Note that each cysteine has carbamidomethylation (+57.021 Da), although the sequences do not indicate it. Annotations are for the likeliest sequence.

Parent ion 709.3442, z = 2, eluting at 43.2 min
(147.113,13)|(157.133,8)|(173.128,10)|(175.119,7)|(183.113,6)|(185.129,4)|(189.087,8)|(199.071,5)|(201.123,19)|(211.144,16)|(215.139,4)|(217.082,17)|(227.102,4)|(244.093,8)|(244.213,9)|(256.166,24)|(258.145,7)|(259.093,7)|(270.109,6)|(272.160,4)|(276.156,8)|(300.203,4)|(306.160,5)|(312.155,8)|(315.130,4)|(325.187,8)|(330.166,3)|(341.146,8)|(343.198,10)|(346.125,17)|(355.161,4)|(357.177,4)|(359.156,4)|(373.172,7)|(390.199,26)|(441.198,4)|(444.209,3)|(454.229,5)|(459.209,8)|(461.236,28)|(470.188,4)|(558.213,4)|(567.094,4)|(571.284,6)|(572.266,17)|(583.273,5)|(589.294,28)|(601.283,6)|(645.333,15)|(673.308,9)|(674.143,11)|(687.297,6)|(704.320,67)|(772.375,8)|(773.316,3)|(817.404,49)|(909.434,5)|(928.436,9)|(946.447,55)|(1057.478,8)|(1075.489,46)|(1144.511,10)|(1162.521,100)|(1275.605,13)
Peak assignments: {"y_1": 147.113, "int(AL-CO)": 157.133, "int(LS-CO)": 173.128, "int(LS-H2O)": 183.113, "int(AL)": 185.129, "int(SE-CO)": 189.087, "int(SE-H2O)": 199.071, "int(LS)": 201.123, "int(SE)": 217.082, "int(DQ)": 244.093, "b_3": 256.166, "y_2-H2O": 258.145, "int(EE)": 259.093, "int(ALS)": 272.160, "y_2": 276.156, "int(LSE-H2O)": 312.155, "int(DQA)": 315.130, "b_4-H2O": 325.187, "int(LSE)": 330.166, "b_4": 343.198, "int(SEE)": 346.125, "int(IDQ)": 357.177, "y_3-NH3": 373.172, "y_3": 390.199, "y_4-NH3": 444.209, "b_5-H2O": 454.229, "int(LSEE)": 459.209, "y_4": 461.236, "y_5-H2O": 571.284, "y_5-NH3": 572.266, "b_6-H2O": 583.273, "y_5": 589.294, "b_6": 601.283, "y_6-NH3": 687.297, "y_6": 704.320, "y_7": 817.404, "y_8-H2O": 928.436, "y_8": 946.447, "y_9-H2O": 1057.478, "y_9": 1075.489, "y_10-H2O": 1144.511, "y_10": 1162.521, "y_11": 1275.605}
Plausible peptides: {"AALSEEIDQANEK": "99%"}
Formula: C58H96N16O25 | Calculated monoisotopic mass: 1416.6733 Da | Error: +0.4 ppm | Cleavages seen: 11 of 12 | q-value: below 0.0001 | From protein: Myosin heavy chain (EHI_110180, C4LU72) | Neutral mass: 1416.674 Da | Order not fixed by the main ion series: none

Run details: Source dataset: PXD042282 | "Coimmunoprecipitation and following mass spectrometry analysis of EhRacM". Derived from Entamoeba histolytica HM-1:IMSS. Conditions of this sample: strain: HM-1:IMSS; material: trophozoites; genotype: HA-EhRacM overexpression; treatment: DSP crosslinking; medium: BIS medium; extract: anti-HA co-immunoprecipitation eluate. Protein digestion was performed with trypsin. Run on Orbitrap Fusion Lumos.